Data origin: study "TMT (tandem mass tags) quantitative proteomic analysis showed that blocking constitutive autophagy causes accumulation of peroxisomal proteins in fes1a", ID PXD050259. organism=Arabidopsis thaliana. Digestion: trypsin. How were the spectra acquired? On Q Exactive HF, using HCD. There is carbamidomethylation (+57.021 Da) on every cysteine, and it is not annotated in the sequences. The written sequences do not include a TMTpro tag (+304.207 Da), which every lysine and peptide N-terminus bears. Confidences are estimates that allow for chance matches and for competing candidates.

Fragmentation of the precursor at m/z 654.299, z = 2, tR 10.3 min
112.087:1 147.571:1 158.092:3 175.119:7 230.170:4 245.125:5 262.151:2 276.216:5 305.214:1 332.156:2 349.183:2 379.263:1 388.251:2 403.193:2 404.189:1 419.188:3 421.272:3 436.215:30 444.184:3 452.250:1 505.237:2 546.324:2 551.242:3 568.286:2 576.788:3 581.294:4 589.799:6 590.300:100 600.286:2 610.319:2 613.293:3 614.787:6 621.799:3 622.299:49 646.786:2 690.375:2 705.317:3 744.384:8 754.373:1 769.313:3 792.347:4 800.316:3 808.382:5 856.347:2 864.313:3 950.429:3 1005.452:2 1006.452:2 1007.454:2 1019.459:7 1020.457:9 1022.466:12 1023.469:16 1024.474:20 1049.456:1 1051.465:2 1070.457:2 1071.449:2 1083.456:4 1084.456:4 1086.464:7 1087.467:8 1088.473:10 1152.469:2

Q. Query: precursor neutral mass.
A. Using (m/z − 1.00728) × 2, the mass is 1306.583 Da.

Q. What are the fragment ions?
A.
175.119 → y1 +R
262.151 → y2 +S
349.183 → y3 +S
436.215 → y4 +S
551.242 → y5 +D
769.313 → y7 +AM[+15.9949]
856.347 → y8 +S
452.250 → b1 +M[+15.9949]
610.319 → b3 +SA
158.092 → y1-17
245.125 → y2-17
332.156 → y3-17
419.188 → y4-17
705.317 → y7-64
792.347 → y8-64
546.324 → b3-64
808.382 → b5-64
622.299 → precursor-64^2+
112.087 → imm R-17
305.214 → intact tag

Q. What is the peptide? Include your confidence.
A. M[+15.9949]SAM[+15.9949]DSSSR 0.99

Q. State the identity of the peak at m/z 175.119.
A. At m/z 175.119 the ion is y1, which denotes the last residue (R), charge 1+.

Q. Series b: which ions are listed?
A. b1 and b3.